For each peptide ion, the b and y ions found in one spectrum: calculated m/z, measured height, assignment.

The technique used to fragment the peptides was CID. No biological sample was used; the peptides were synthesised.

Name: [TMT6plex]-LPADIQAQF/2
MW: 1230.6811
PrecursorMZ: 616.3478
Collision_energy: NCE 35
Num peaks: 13
294.145 366 y2+
343.254 400 b1+
365.182 266 y3+
493.241 266 y4+
511.344 233 b3+
606.325 67 y5+
626.371 599 b4+
721.352 67 y6+
739.455 866 b5+
867.514 999 b6+
889.441 366 y8+
938.551 966 b7+
1066.609 33 b8+

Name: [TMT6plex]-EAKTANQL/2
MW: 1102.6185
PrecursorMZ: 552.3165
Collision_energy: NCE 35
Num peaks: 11
260.160 123 y2+
374.203 277 y3+
422.740 92 b6++
430.250 31 b2+
445.241 92 y4+
486.769 999 b7++
546.288 138 y5+
558.345 169 b3+
659.393 92 b4+
730.430 446 b5+
844.473 307 b6+

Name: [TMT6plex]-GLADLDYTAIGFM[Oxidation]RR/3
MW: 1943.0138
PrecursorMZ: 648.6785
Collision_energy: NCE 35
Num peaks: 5
565.792 999 y9++
586.340 454 b4+
679.848 454 y11++
814.451 818 b6+
885.458 182 b14++

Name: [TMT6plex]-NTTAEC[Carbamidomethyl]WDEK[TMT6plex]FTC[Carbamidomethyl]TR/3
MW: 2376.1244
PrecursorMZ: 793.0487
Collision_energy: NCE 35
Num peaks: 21
521.289 176 y6++
546.308 59 b3+
585.811 999 y7++
617.346 118 b4+
684.313 176 y5+
736.364 118 y9++
746.388 294 b5+
816.379 294 y10++
847.416 176 b10++
906.419 118 b6+
916.419 118 y12++
920.951 176 b11++
966.943 118 y13++
971.474 118 b12++
1017.467 235 y14++
1051.490 59 b13++
1092.498 59 b7+
1102.014 353 b14++
1207.525 353 b8+
1285.641 118 y8+
1336.568 59 b9+

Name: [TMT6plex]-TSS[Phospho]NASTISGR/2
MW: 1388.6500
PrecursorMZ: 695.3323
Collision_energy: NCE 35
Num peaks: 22
232.140 50 y2+
267.156 10 y5++
319.172 250 y3+
331.218 160 b1+
346.190 20 y7++
418.250 160 b2+
432.257 240 y4+
486.711 90 y9++
530.227 110 y10++
533.304 360 y5+
585.248 100 b3+
620.336 539 y6+
699.291 20 b4+
770.328 360 b5+
805.416 999 y8+
857.360 100 b6+
958.408 40 b7+
972.415 160 y9+
1059.447 40 y10+
1071.492 60 b8+
1158.524 30 b9+
1215.546 120 b10+

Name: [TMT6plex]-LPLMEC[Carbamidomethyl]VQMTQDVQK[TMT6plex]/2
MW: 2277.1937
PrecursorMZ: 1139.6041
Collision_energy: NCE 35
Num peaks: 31
343.254 230 b1+
376.276 310 y1+
440.307 30 b2+
504.334 360 y2+
539.792 10 y7++
553.391 210 b3+
603.403 929 y3+
684.432 180 b4+
718.430 320 y4+
813.474 390 b5+
846.488 250 y5+
863.412 50 y12++
947.536 749 y6+
968.481 649 y14++
973.505 420 b6+
1072.573 509 b7+
1078.576 719 y7+
1200.632 519 b8+
1206.635 500 y8+
1305.703 240 y9+
1331.672 340 b9+
1432.720 160 b10+
1465.734 470 y10+
1560.779 130 b11+
1594.777 340 y11+
1675.806 569 b12+
1725.817 180 y12+
1774.874 140 b13+
1838.901 10 y13+
1902.932 120 b14+
1935.954 999 y14+

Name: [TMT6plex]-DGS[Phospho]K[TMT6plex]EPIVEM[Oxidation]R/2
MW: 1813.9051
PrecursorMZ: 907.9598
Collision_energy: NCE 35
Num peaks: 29
322.154 160 y2+
345.197 360 b1+
380.705 10 y6++
402.219 20 b2+
445.226 10 y7++
451.197 100 y3+
528.262 10 b5++
550.265 130 y4+
569.217 30 b3+
576.789 40 b6++
623.855 80 y8++
633.331 20 b7++
663.349 60 y5+
682.865 30 b8++
707.354 40 y9++
735.865 400 y10++
747.386 60 b9++
760.402 999 y6+
820.904 100 b10++
889.445 529 y7+
926.475 20 b4+
1055.517 579 b5+
1246.703 300 y8+
1265.654 130 b7+
1364.723 100 b8+
1413.701 50 y9+
1470.723 360 y10+
1493.765 170 b9+
1640.801 50 b10+

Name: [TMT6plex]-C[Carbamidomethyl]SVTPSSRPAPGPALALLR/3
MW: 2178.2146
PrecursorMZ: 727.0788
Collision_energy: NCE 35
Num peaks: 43
288.203 38 y2+
377.253 128 y7++
390.201 102 b1+
401.287 26 y3+
405.763 13 y8++
454.290 90 y9++
472.324 90 y4+
477.233 154 b2+
489.808 102 y10++
538.335 51 y11++
552.787 653 b8++
576.301 282 b3+
585.408 128 y5+
601.313 77 b9++
616.385 166 y12++
636.832 218 b10++
656.445 77 y6+
659.901 269 y13++
677.349 692 b4+
685.358 90 b11++
703.417 653 y14++
713.869 282 b12++
751.944 307 y15++
753.498 230 y7+
762.396 102 b13++
774.402 192 b5+
797.914 397 b14++
802.468 333 y16++
810.520 410 y8+
852.002 154 y17++
854.456 435 b15++
861.434 128 b6+
889.975 999 b16++
895.518 730 y18++
907.572 525 y9+
946.517 730 b17++
948.466 166 b7+
978.609 115 y10+
1003.059 474 b18++
1075.662 922 y11+
1104.567 26 b8+
1231.763 13 y12+
1272.657 26 b10+

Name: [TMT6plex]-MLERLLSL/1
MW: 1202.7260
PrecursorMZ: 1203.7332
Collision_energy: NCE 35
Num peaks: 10
361.211 118 b1+
474.295 206 b2+
601.403 735 y5+
603.337 411 b3+
730.446 73 y6+
759.438 588 b4+
843.530 103 y7+
872.523 162 b5+
985.607 367 b6+
1072.639 999 b7+

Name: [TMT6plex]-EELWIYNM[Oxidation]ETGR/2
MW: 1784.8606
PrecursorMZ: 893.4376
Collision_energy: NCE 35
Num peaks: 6
488.255 999 b2+
601.339 999 b3+
900.503 999 b5+
999.456 500 y8+
1063.566 500 b6+
1185.536 500 y9+

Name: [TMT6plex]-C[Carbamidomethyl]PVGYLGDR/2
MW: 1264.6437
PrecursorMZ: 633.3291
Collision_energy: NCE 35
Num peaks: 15
230.629 150 y4++
347.167 30 y3+
390.201 480 b1+
460.251 40 y4+
487.254 20 b2+
586.322 130 b3+
623.315 90 y5+
643.344 90 b4+
680.336 90 y6+
779.405 50 y7+
806.407 260 b5+
876.457 999 y8+
919.491 240 b6+
976.512 50 b7+
1091.539 509 b8+